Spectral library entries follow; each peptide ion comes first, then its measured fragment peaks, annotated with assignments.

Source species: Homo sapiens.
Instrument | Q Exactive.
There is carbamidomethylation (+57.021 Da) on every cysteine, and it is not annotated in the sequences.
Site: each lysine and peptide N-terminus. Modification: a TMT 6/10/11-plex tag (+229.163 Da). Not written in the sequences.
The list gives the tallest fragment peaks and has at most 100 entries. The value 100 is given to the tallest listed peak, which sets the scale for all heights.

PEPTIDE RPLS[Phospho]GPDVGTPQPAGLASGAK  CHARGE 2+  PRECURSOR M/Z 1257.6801
102.055 / 2
109.029 / 1
110.072 / 3
112.087 / 2 [imm(R-NH3)]
115.087 / 1
121.029 / 3
138.055 / 100
141.102 / 2
144.066 / 8
145.049 / 1
168.066 / 37
169.097 / 2
173.150 / 4
175.119 / 3
175.157 / 3
176.160 / 4
183.150 / 1
186.076 / 17
186.153 / 3
188.160 / 5
204.087 / 48
206.327 / 4
206.339 / 21
213.087 / 1
226.118 / 6 [int PAG]
229.167 / 1
229.186 / 1
230.170 / 60 [tag ion]
241.082 / 3
243.027 / 1
245.077 / 1
247.196 / 1
248.181 / 7
259.093 / 1
274.092 / 4
302.493 / 2
313.243 / 3
344.227 / 1
344.250 / 40
366.140 / 10
369.245 / 5
376.276 / 33 [y1]
386.271 / 38 [b1]
438.268 / 1
447.313 / 6 [y2]
473.328 / 1
504.334 / 12 [y3]
549.264 / 1
568.415 / 3 [a3]
591.366 / 19 [y4]
596.410 / 5 [b3]
648.404 / 1
662.403 / 10 [y5]
665.370 / 1
665.430 / 19 [b4-H3PO4]
775.489 / 3 [y6]
832.511 / 9 [y7]
854.540 / 3
862.552 / 1
880.553 / 1
917.506 / 3
934.531 / 24 [b7-H3PO4]
952.542 / 6
1000.598 / 15 [y9]
1033.598 / 1 [b8-H3PO4]
1091.629 / 1
1147.650 / 1
1163.680 / 2
1164.661 / 1
1173.658 / 3
1188.175 / 1
1191.668 / 5 [b10-H3PO4]
1200.183 / 3
1208.692 / 17 [parent-H3PO4²⁺]
1218.196 / 4
1225.708 / 9 [y11]
1383.781 / 3 [y13]
1384.789 / 3 [y13+i]
1388.791 / 1
1416.782 / 3 [b12-H3PO4]
1464.839 / 1 [y14-H2O]
1482.847 / 6 [y14]
1584.871 / 1 [b14-H3PO4]
2261.257 / 3
Estimated probability: 90%
Other possibilities: RPLSGPDVGT[Phospho]PQPAGLASGAK (confidence 10%)

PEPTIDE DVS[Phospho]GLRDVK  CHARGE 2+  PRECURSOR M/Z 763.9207
102.056 / 6
110.072 / 13
115.087 / 3
120.994 / 3
136.076 / 4
136.566 / 3
148.044 / 3
155.081 / 3
155.126 / 13
156.123 / 3
158.137 / 6
159.134 / 5
167.082 / 4
172.180 / 4
173.150 / 5
175.119 / 18
175.157 / 6
180.456 / 3
183.077 / 3
186.153 / 5
188.160 / 6
206.454 / 7
206.466 / 95
206.478 / 18
206.486 / 21
206.494 / 13
206.503 / 6
209.092 / 4
221.730 / 3
226.119 / 13
227.103 / 14
229.168 / 4
230.170 / 100 [tag ion]
248.181 / 58
286.484 / 3
333.952 / 3
345.197 / 26 [b1]
376.276 / 39 [y1]
416.272 / 5 [a2]
444.267 / 12 [b2]
444.301 / 5
463.307 / 4
473.330 / 6
475.345 / 45 [y2]
513.287 / 14 [b3-H3PO4]
542.838 / 17 [y8-H3PO4²⁺]
590.374 / 12 [y3]
706.421 / 6
706.912 / 3
714.933 / 51 [parent-H3PO4²⁺]
723.945 / 5
729.915 / 3
839.487 / 4 [b6-H3PO4]
954.519 / 13 [b7-H3PO4]
1084.668 / 5 [y8-H3PO4]
1253.724 / 4
1254.714 / 5
1270.734 / 13
1271.730 / 22
1274.741 / 25
1301.734 / 4
Estimated probability: 99%

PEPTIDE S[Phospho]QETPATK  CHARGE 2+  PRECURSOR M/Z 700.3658
110.072 / 3
112.087 / 3
115.087 / 4
116.071 / 2
155.126 / 3
156.123 / 2
157.109 / 1
158.093 / 2
158.136 / 1
159.133 / 3
169.097 / 2
173.150 / 28
175.119 / 19
175.157 / 15
176.160 / 28
186.153 / 6
188.160 / 9
199.108 / 1
206.696 / 11
206.709 / 5
206.718 / 4
206.727 / 3
229.167 / 3
230.171 / 100 [tag ion]
247.197 / 4
248.181 / 11
255.108 / 1
270.145 / 2 [int TPA]
273.213 / 2
288.202 / 2
289.207 / 3
299.192 / 23
313.244 / 2
317.203 / 5
330.235 / 2
358.229 / 5
376.276 / 30 [y1]
384.272 / 3
397.169 / 8 [b1]
399.256 / 2
427.251 / 8 [b2-H3PO4]
445.261 / 3
473.330 / 2
477.324 / 12 [y2]
487.271 / 4
505.320 / 2
528.298 / 2
546.311 / 1
548.361 / 2 [y3]
556.294 / 8 [b3-H3PO4]
558.307 / 2
559.313 / 2
572.324 / 1
574.305 / 3
602.372 / 8
613.316 / 1
626.277 / 2 [a3]
627.335 / 1
627.403 / 2 [y4-H2O]
629.363 / 6
639.330 / 5
641.862 / 1
642.371 / 3
644.412 / 2
645.414 / 39 [y4]
650.877 / 3
651.378 / 15 [parent-H3PO4²⁺]
654.273 / 3 [b3]
657.341 / 7 [b4-H3PO4]
660.383 / 11
675.353 / 3
702.436 / 3
728.456 / 1 [y5-H2O]
737.306 / 5 [b4-H2O]
746.463 / 8 [y5]
825.433 / 1 [b6-H3PO4]
856.443 / 1
857.498 / 1 [y6-H2O]
874.459 / 2
875.505 / 3 [y6]
986.544 / 2 [y7-NH3]
1003.563 / 2 [y7]
1072.586 / 5
1125.619 / 1
1126.597 / 4
1127.602 / 4
1129.615 / 6
1143.622 / 4
1144.627 / 5
1146.635 / 4
1147.631 / 4
1164.640 / 1
1165.641 / 2
Estimated probability: 99%

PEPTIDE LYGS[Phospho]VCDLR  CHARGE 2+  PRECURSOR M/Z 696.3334
100.104 / 1
101.071 / 1
102.056 / 1
112.087 / 4 [imm(R-NH3)]
114.103 / 1
115.087 / 3
116.071 / 3
120.081 / 9
133.043 / 1 [imm(C(cam))]
136.076 / 6 [imm(Y)]
156.113 / 6
157.108 / 1 [y1-H2O]
158.092 / 8 [y1-NH3]
173.150 / 1
175.119 / 22 [y1]
176.160 / 2
188.159 / 1
207.071 / 22
228.170 / 1
230.170 / 32 [tag ion]
253.166 / 1
270.193 / 1 [y2-H2O]
271.176 / 7 [y2-NH3]
276.065 / 4 [int CD]
288.203 / 100 [y2]
315.260 / 9 [a1]
329.240 / 1
343.254 / 13 [b1]
376.275 / 2
478.324 / 1 [a2]
506.316 / 7 [b2]
543.334 / 4
563.340 / 4 [b3]
574.377 / 4
632.362 / 4 [b4-H3PO4]
662.329 / 1 [y5]
731.430 / 4 [b5-H3PO4]
951.438 / 4 [y8-H3PO4]
1006.487 / 11 [b7-H3PO4]
1024.498 / 3
1136.561 / 2
1137.566 / 2
1138.573 / 2
1139.565 / 3
Estimated probability: 99%